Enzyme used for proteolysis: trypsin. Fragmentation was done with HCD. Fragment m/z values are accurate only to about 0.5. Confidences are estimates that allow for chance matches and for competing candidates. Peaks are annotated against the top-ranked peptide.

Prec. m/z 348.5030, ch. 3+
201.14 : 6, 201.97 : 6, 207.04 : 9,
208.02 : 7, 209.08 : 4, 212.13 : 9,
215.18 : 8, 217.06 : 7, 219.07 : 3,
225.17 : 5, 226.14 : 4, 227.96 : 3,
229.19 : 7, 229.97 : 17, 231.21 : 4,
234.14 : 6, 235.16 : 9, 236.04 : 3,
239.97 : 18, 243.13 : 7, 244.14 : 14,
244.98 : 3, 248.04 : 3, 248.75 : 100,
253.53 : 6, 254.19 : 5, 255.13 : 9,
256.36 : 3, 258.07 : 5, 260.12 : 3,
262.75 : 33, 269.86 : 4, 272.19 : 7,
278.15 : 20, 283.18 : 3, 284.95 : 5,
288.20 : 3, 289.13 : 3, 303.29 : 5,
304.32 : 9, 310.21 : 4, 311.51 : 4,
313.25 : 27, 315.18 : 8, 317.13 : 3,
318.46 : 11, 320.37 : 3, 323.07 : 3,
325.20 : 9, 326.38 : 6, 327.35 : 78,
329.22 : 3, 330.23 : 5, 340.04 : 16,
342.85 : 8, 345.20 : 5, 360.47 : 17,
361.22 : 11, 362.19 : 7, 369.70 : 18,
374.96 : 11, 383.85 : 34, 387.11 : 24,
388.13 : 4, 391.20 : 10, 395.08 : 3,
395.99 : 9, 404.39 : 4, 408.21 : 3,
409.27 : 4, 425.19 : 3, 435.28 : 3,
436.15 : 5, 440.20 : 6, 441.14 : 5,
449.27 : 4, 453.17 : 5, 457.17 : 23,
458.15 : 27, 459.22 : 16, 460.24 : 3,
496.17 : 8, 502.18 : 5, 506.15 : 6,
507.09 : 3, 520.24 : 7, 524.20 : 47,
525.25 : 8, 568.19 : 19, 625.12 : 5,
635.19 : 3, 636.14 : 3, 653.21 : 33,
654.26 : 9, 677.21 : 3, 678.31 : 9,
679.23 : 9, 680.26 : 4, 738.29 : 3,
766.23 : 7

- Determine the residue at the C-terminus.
  It is lysine (K).

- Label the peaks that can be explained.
  278.15 y2, 391.20 y3, 520.24 y4, 272.19 b2, 387.11 b3, 524.20 b4, 262.75 b4^2, 653.21 b5, 327.35 b5^2, 766.23 b6, 383.85 b6^2, 244.14 a2, 388.13 b3 M+1, 525.25 b4 M+1, 654.26 b5 M+1

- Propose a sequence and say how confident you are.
  1. DRDHELMK	secure

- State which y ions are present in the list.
  y2, y3 and y4.

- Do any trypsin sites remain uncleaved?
  The count is 1, after R2.

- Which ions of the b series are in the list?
  b2, b3, b4, b5 and b6.

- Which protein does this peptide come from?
  Histidine--tRNA ligase (hisS, O32039), residues 212 to 219.